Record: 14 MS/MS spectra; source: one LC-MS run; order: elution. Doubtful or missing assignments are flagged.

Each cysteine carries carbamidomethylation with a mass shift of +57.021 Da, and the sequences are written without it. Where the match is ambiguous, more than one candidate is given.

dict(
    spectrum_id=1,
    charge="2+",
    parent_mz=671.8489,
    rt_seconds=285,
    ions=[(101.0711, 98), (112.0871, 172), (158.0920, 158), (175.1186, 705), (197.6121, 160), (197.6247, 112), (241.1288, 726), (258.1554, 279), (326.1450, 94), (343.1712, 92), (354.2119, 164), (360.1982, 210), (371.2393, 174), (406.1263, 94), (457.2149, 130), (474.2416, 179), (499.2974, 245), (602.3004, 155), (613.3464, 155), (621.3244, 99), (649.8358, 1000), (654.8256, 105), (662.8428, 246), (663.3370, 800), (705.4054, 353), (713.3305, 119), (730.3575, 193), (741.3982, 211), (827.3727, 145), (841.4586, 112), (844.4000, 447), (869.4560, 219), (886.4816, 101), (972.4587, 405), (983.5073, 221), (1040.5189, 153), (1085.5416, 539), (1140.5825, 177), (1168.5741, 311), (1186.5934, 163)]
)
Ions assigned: Q immonium 101.0711 | R-NH3 immonium 112.0871 | y1-NH3 158.0920 | y1 175.1186 | b2-NH3 241.1288 | b2 258.1554 | y3-NH3 343.1712 | b3-NH3 354.2119 | y3 360.1982 | b3 371.2393 | y4-NH3 457.2149 | y4 474.2416 | b4 499.2974 | y5 602.3004 | b5 613.3464 | y10 2+ 621.3244 | precursor-H2O 2+ 662.8428 | precursor-NH3 2+ 663.3370 | y6-NH3 713.3305 | y6 730.3575 | b6 741.3982 | y7-NH3 827.3727 | a7 841.4586 | y7 844.4000 | b7 869.4560 | y8 972.4587 | b8 983.5073 | b9 1040.5189 | y9 1085.5416 | a10 1140.5825 | b10 1168.5741
Likeliest peptide: TRLQNQQNGQR
ID confidence: 99%
Alternatives: n/a

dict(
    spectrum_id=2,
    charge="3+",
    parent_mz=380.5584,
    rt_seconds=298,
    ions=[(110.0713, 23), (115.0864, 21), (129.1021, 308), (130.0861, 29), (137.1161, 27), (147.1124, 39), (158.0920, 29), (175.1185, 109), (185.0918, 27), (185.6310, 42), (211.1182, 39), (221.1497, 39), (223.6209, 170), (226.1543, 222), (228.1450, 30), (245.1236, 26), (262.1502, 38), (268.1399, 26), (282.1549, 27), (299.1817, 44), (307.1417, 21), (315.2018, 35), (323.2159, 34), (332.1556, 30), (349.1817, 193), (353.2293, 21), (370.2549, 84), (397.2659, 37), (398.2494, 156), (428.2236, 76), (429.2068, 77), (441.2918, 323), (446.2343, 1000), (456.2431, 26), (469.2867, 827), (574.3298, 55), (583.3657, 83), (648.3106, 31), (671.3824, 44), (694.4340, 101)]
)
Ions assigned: y1-NH3 158.0920 | y1 175.1185 | int. PS 185.0918 | b2-NH3 211.1182 | y4 2+ 223.6209 | int. PK 226.1543 | b2 228.1450 | y2-NH3 245.1236 | y2 262.1502 | b3-NH3 282.1549 | b3 299.1817 | y3-NH3 332.1556 | y3 349.1817 | a4 370.2549 | b4 398.2494 | y4-H2O 428.2236 | y4-NH3 429.2068 | a5 441.2918 | y4 446.2343 | b5 469.2867 | y5 574.3298 | y6 671.3824 | b7 694.4340
Likeliest peptide: ARAVAPKPSSR
ID confidence: 99%
Alternatives: n/a

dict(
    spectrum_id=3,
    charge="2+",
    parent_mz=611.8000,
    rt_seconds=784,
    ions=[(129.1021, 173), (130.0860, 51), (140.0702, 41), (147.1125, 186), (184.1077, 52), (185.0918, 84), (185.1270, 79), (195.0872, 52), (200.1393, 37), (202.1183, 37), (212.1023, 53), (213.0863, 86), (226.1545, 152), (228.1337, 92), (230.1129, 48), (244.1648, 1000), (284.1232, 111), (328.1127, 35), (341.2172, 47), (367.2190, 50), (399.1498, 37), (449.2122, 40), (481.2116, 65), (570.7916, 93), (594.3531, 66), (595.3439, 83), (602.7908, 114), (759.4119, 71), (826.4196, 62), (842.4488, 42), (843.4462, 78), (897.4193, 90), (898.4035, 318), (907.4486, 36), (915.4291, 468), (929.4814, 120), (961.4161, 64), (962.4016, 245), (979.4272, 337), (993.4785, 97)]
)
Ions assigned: y1-H2O 129.1021 | y1-NH3 130.0860 | y1 147.1125 | a2 202.1183 | b2-H2O 212.1023 | b2-NH3 213.0863 | y2-H2O 226.1545 | b2 230.1129 | y2 244.1648 | b8-H2O 2+ 481.2116 | precursor-H2O 2+ 602.7908 | y6 759.4119 | y7-CH4SO 842.4488 | b8-CH4SO 915.4291 | y8-CH4SO 929.4814 | b8-H2O 961.4161 | b8-NH3 962.4016 | b8 979.4272 | y8 993.4785
Likeliest peptide: QTSM(+15.99)FPRDPK
ID confidence: 90%
Alternatives: n/a

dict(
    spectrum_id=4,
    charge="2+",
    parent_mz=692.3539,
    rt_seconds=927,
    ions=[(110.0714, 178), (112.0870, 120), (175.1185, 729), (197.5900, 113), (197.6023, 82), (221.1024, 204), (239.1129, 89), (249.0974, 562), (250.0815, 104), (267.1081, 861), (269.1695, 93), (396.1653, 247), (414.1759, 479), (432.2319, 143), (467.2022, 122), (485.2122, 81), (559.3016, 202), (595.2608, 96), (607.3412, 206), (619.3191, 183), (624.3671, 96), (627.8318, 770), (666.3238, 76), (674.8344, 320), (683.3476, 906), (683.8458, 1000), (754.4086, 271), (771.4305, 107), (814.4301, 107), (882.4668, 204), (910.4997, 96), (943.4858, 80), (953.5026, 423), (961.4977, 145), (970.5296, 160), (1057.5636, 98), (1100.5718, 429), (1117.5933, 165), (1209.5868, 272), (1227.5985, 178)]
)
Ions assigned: H immonium 110.0714 | R-NH3 immonium 112.0870 | y1 175.1185 | a2 239.1129 | b2-H2O 249.0974 | b2 267.1081 | b3-H2O 396.1653 | b3 414.1759 | b4-H2O 467.2022 | b4 485.2122 | y9 2+ 559.3016 | b5-H2O 595.2608 | y5-NH3 607.3412 | y10-NH3 2+ 619.3191 | y5 624.3671 | y10 2+ 627.8318 | precursor-H2O 2+ 683.3476 | precursor-NH3 2+ 683.8458 | y6-NH3 754.4086 | y6 771.4305 | y7-NH3 882.4668 | y8-NH3 953.5026 | y8 970.5296 | y9-NH3 1100.5718 | y9 1117.5933 | b10 1209.5868
Likeliest peptide: EHFAQFGHVRR
ID confidence: 99%
Alternatives: n/a

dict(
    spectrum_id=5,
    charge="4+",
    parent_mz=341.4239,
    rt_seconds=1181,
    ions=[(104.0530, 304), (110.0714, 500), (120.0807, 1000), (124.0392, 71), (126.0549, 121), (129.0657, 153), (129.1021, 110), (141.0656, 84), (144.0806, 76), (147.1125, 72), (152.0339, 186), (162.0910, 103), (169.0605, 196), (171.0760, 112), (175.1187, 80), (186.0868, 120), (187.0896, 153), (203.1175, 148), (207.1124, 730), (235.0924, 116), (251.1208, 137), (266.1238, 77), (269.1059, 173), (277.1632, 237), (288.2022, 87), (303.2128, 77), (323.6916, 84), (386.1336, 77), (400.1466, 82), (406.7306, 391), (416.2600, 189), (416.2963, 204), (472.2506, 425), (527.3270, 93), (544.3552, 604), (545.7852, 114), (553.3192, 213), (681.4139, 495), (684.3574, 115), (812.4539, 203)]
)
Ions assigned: M immonium 104.0530 | H immonium 110.0714 | F immonium 120.0807 | y1-H2O 129.1021 | y1 147.1125 | b2-NH3 169.0605 | b2 186.0868 | int. HQ 266.1238 | int. MH 269.1059 | y2 303.2128 | int. MMH 400.1466 | y6 2+ 406.7306 | y3 416.2963 | y7 2+ 472.2506 | y4-NH3 527.3270 | y4 544.3552 | y8 2+ 545.7852 | y5 681.4139 | y6 812.4539
Likeliest peptide: GQSFMMHQIRK
ID confidence: 99%
Alternatives: n/a

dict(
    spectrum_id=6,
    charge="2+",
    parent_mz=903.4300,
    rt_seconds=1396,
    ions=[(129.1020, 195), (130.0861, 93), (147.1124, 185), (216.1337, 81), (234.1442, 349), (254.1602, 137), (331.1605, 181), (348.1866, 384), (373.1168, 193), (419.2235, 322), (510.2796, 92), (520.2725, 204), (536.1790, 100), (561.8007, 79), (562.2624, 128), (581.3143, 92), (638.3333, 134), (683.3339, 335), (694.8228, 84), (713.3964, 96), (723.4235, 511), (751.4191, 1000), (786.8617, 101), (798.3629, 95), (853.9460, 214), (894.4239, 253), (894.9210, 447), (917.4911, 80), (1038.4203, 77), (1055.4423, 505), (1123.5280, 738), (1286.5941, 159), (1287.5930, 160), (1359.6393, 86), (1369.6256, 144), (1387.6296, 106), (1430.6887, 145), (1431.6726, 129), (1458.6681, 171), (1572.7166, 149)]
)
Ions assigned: y1-H2O 129.1020 | y1-NH3 130.0861 | y1 147.1124 | y2-H2O 216.1337 | y2 234.1442 | b2 254.1602 | y3-NH3 331.1605 | y3 348.1866 | int. PCD 373.1168 | y4 419.2235 | b5 510.2796 | y5 520.2725 | int. PCDY 536.1790 | b11 2+ 562.2624 | b6 581.3143 | b7 638.3333 | y6 683.3339 | a8 723.4235 | b8 751.4191 | b15 2+ 786.8617 | y7 798.3629 | precursor-H2O 2+ 894.4239 | precursor-NH3 2+ 894.9210 | y9-NH3 1038.4203 | y9 1055.4423 | b11 1123.5280 | b12 1286.5941 | b12 M+1 1287.5930 | a13 1359.6393 | b13-H2O 1369.6256 | b13 1387.6296 | a14 1430.6887 | b14 1458.6681 | b15 1572.7166
Likeliest peptide: PRAGQAGLPCDYTANSK
ID confidence: 99%
Alternatives: n/a

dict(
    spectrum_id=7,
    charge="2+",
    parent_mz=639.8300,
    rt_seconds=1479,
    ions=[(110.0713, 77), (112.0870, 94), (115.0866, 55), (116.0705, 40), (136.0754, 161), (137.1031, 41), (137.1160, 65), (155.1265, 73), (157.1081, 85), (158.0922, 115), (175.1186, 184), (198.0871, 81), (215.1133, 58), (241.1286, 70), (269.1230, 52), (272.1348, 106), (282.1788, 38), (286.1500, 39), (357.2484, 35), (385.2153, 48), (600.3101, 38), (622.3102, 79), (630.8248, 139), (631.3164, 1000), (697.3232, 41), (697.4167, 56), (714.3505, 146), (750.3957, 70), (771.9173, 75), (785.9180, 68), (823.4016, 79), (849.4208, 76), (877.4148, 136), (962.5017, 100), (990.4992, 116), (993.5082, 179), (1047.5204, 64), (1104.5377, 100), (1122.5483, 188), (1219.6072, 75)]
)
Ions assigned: R-NH3 immonium 112.0870 | Y immonium 136.0754 | y1-H2O 157.1081 | y1-NH3 158.0922 | y1 175.1186 | y2-NH3 215.1133 | b2-NH3 269.1230 | y3-NH3 272.1348 | b2 286.1500 | y4-NH3 385.2153 | b6 600.3101 | precursor-H2O 2+ 630.8248 | precursor-NH3 2+ 631.3164 | b7-NH3 697.3232 | b7 714.3505 | y8 823.4016 | a8 849.4208 | b8 877.4148 | a9 962.5017 | b9 990.4992 | y10 993.5082 | b10 1047.5204 | b11 1104.5377 | y11 1122.5483
Likeliest peptide: REGLGSNYLGGR
ID confidence: 99%
Alternatives: n/a

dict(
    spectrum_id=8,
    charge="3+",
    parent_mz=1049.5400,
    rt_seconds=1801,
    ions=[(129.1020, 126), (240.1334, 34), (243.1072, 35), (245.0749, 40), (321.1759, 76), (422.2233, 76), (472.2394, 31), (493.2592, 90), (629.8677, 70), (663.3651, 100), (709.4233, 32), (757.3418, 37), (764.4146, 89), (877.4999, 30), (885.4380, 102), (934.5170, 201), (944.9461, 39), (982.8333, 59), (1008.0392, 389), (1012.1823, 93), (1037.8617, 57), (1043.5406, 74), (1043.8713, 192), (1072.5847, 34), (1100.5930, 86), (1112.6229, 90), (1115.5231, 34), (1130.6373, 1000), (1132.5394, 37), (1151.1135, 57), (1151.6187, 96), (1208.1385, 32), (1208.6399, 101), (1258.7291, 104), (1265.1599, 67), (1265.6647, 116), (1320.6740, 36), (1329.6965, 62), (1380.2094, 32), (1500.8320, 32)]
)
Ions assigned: y1-H2O 129.1020 | int. QN 243.1072 | y3 321.1759 | y4 422.2233 | b5-H2O 472.2394 | y5 493.2592 | y13 2+ 629.8677 | y7 663.3651 | y8 764.4146 | y9 877.4999 | y10 934.5170 | b19 2+ 944.9461 | y30 3+ 982.8333 | y21 2+ 1008.0392 | precursor-H2O 3+ 1043.5406 | precursor-NH3 3+ 1043.8713 | y23 2+ 1100.5930 | y12-H2O 1112.6229 | b11-NH3 1115.5231 | y12 1130.6373 | y24 2+ 1151.1135 | y24 2+ M+1 1151.6187 | y25 2+ 1208.1385 | y13 1258.7291 | y26 2+ 1265.1599 | y26 2+ M+1 1265.6647 | y27-NH3 2+ 1320.6740 | y15 1500.8320
Likeliest peptide: LSSTTQNNTGKPATSSANQKPVGLTGLATSSK
ID confidence: 90%
Alternatives: n/a

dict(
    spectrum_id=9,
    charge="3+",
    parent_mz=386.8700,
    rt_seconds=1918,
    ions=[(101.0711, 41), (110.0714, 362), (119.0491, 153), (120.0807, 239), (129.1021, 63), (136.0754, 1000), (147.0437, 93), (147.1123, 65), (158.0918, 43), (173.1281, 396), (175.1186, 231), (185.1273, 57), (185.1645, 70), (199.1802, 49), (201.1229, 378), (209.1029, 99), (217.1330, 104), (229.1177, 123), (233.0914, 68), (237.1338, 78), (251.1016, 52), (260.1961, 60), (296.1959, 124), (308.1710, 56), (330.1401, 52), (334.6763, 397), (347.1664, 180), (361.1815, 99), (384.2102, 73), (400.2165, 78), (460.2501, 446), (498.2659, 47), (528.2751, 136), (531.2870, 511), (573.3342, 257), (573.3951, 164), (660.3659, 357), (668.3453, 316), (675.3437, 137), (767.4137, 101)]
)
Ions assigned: H immonium 110.0714 | Y immonium 136.0754 | y1-NH3 158.0918 | y1 175.1186 | int. DI-CO 201.1229 | int. HA 209.1029 | int. DI 229.1177 | int. VH 237.1338 | a2 251.1016 | int. VHA 308.1710 | y6 2+ 334.6763 | y3 361.1815 | y7 2+ 384.2102 | y4 460.2501 | y9 2+ 498.2659 | y5 531.2870 | y6 668.3453 | y7 767.4137
Likeliest peptide: YDIVHAVGER
ID confidence: 90%
Alternatives: n/a

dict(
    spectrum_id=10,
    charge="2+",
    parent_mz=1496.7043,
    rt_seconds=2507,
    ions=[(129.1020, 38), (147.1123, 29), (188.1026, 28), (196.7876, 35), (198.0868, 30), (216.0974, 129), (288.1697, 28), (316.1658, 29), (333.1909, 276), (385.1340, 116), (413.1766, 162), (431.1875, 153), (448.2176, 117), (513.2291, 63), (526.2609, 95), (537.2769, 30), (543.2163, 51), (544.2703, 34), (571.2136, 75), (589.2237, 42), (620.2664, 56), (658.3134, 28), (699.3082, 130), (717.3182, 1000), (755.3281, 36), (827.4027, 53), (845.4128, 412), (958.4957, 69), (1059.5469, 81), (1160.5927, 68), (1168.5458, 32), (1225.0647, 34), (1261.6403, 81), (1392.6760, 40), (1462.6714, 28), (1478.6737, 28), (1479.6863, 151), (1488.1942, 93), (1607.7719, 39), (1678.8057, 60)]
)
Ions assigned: y1-H2O 129.1020 | y1 147.1123 | a2 188.1026 | b2-H2O 198.0868 | b2 216.0974 | y2-NH3 316.1658 | y2 333.1909 | int. PGDD 385.1340 | b4-H2O 413.1766 | b4 431.1875 | y3 448.2176 | b5-H2O 526.2609 | b5 544.2703 | int. PGDDW 571.2136 | y5 620.2664 | b6 658.3134 | y6-H2O 699.3082 | y6 717.3182 | b7-NH3 755.3281 | y7-H2O 827.4027 | y7 845.4128 | y8 958.4957 | y9 1059.5469 | y10 1160.5927 | y22 2+ 1225.0647 | y11 1261.6403 | y12 1392.6760 | y13-NH3 1462.6714 | precursor-NH3 2+ 1488.1942 | y14 1607.7719 | y15 1678.8057
Likeliest peptide: NTNTINNGTQQQAQSMTTTIKPGDDWK
ID confidence: 99%
Alternatives: n/a

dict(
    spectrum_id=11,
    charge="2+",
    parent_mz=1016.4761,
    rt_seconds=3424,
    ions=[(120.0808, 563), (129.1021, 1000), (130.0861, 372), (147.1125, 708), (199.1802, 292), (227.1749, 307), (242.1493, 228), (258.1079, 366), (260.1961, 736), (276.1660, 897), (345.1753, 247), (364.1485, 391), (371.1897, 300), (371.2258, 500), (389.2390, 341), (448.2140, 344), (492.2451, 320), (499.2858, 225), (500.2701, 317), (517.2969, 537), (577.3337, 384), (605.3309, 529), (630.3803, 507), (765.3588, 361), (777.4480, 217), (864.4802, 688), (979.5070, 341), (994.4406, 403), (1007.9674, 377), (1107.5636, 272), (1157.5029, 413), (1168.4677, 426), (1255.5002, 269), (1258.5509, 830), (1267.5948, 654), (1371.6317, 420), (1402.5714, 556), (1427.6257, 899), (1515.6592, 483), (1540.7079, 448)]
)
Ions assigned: F immonium 120.0808 | y1-H2O 129.1021 | y1-NH3 130.0861 | y1 147.1125 | int. LQ 242.1493 | int. QE 258.1079 | y2 260.1961 | b3 345.1753 | int. SEF 364.1485 | int. LQE 371.1897 | y3-H2O 371.2258 | y3 389.2390 | b4 492.2451 | y4-H2O 499.2858 | y4-NH3 500.2701 | y4 517.2969 | a5 577.3337 | b5 605.3309 | y5 630.3803 | b6 765.3588 | y6 777.4480 | y7 864.4802 | y8 979.5070 | precursor-NH3 2+ 1007.9674 | y9 1107.5636 | b9 1168.4677 | b10 1255.5002 | y10 1267.5948 | b11 1402.5714 | y11 1427.6257 | b12 1515.6592 | y12 1540.7079
Likeliest peptide: KSEFLCCQDSFLQEIK
ID confidence: 99%
Alternatives: n/a

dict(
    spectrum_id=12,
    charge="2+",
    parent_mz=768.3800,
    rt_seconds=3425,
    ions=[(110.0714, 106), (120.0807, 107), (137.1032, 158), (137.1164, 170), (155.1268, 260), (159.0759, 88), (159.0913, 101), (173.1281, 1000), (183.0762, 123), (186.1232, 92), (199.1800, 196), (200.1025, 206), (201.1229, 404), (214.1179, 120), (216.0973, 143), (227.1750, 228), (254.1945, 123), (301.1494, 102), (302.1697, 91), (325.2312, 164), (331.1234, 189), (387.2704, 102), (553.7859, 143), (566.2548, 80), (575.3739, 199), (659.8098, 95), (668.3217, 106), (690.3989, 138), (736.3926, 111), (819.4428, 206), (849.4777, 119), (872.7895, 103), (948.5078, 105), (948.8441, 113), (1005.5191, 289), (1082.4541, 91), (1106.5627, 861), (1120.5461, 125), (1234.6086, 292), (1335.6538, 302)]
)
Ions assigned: F immonium 120.0807 | b2-NH3 183.0762 | b2 200.1025 | b3 301.1494 | y3 387.2704 | y9 2+ 553.7859 | y6 736.3926 | y7 849.4777 | y9 1106.5627 | y11 1234.6086 | y12 1335.6538
Likeliest peptide: AQTGAPCLSFDIVR picked at isotope +1
ID confidence: 90%
Alternatives: n/a

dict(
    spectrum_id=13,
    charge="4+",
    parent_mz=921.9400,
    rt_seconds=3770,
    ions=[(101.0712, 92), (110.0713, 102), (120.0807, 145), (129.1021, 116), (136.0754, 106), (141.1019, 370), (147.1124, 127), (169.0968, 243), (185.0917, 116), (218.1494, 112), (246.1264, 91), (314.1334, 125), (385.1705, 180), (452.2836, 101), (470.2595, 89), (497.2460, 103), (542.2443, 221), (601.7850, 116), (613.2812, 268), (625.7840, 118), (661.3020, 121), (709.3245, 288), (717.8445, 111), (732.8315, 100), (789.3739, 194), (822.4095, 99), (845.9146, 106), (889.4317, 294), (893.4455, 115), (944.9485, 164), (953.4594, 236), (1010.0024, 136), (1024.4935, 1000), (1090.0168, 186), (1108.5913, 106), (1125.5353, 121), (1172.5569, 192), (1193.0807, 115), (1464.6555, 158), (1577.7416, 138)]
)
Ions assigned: Q immonium 101.0712 | F immonium 120.0807 | y1-H2O 129.1021 | a2 141.1019 | y1 147.1124 | b2 169.0968 | int. PS 185.0917 | y2 218.1494 | int. PSE 314.1334 | b4 385.1705 | int. PREN 497.2460 | int. PSEID 542.2443 | y10 2+ 601.7850 | b6 613.2812 | b12 2+ 661.3020 | b13-NH3 2+ 709.3245 | b13 2+ 717.8445 | y12 2+ 732.8315 | y13 2+ 789.3739 | y14 2+ 845.9146 | y15 2+ 889.4317 | b17-H2O 2+ 944.9485 | y16 2+ 953.4594 | y17 2+ 1010.0024 | y26 3+ 1024.4935 | y18 2+ 1090.0168 | y19 2+ 1125.5353 | y30 3+ 1172.5569 | y12 1464.6555 | y13 1577.7416
Likeliest peptide: APSEIDPRENPDLACLQSIIFDEERSPEEQAK picked at isotope +1
ID confidence: 90%
Alternatives: n/a

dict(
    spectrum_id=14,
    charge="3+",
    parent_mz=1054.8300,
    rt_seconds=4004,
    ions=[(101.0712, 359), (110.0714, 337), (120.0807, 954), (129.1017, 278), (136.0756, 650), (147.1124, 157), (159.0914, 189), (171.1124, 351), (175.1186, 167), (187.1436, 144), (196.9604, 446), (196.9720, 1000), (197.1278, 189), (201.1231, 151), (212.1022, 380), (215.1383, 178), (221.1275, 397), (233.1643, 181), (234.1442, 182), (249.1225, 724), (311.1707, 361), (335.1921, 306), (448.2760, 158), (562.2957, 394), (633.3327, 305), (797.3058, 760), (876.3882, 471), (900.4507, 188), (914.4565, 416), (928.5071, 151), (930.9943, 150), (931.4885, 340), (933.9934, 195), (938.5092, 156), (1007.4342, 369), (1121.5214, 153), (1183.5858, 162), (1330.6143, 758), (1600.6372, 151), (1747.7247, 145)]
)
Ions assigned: F immonium 120.0807 | y1-H2O 129.1017 | y1 147.1124 | y2 234.1442 | int. PNV 311.1707 | y3 335.1921 | y4 448.2760 | int. PPGPNV 562.2957 | b7 797.3058 | y8 914.4565 | y12 1330.6143
Likeliest peptide: FGNSEFDPPGPNVATTTVSDDVSMTFITSK picked at isotope +1
ID confidence: 55%
Alternatives: other [45%]

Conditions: Organism of origin: Homo sapiens. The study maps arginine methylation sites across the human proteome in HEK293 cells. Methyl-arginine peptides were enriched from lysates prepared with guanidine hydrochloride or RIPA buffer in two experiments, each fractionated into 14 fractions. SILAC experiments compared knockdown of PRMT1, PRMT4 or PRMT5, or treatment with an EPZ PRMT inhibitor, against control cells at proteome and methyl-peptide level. Sample conditions: strain: HEK293; material: cells; extract: total proteome; method: SILAC labelling; fraction: 03. Protein digestion was performed with trypsin. How were the ions fragmented? By HCD.